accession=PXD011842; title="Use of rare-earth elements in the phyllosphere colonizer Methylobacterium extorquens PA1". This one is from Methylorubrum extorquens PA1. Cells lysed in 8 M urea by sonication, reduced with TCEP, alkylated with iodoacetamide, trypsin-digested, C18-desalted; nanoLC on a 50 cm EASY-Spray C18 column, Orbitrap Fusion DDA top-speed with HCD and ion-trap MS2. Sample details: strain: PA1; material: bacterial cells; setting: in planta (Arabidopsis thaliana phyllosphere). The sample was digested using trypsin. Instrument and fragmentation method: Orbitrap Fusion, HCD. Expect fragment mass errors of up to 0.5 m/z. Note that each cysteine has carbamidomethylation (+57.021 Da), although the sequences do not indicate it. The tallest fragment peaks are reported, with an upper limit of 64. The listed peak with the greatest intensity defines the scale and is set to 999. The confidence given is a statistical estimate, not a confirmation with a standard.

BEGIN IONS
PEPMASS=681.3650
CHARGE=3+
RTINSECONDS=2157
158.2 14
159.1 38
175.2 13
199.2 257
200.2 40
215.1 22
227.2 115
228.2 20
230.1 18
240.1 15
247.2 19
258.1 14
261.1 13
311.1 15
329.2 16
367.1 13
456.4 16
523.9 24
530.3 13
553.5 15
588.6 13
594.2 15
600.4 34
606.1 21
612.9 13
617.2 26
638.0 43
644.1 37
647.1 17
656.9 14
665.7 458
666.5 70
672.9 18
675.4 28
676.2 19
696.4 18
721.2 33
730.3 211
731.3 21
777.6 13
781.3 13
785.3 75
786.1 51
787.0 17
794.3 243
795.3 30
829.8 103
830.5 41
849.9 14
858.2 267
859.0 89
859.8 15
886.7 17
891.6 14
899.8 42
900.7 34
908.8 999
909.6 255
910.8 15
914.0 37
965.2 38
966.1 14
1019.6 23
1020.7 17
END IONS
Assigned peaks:
y7: 794.3
y9 +PQ: 1019.6
y12²⁺ +PGR: 665.7
y13²⁺ +E: 730.3
y15²⁺ +AQ: 829.8
y16²⁺ +G: 858.2
y17²⁺ +T: 908.8
y17³⁺: 606.1
y18²⁺ +I: 965.2
b2 +II: 227.2
a2: 199.2
parent-H2O³⁺: 675.4
y7 13C: 795.3
y9 13C: 1020.7
Leading candidate: IITGAQEPGRPQVTQGYAR
Posterior probability: 99%
PTMs: none
Molecular formula: C88H144N28O28
Theoretical neutral mass: 2041.0705 Da
Precursor mass error: +1.3 ppm
Explained intensity: 65%
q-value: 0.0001
Stretches of unproven order: A5-Q6, P8-R10, P11-Q12, V13-R19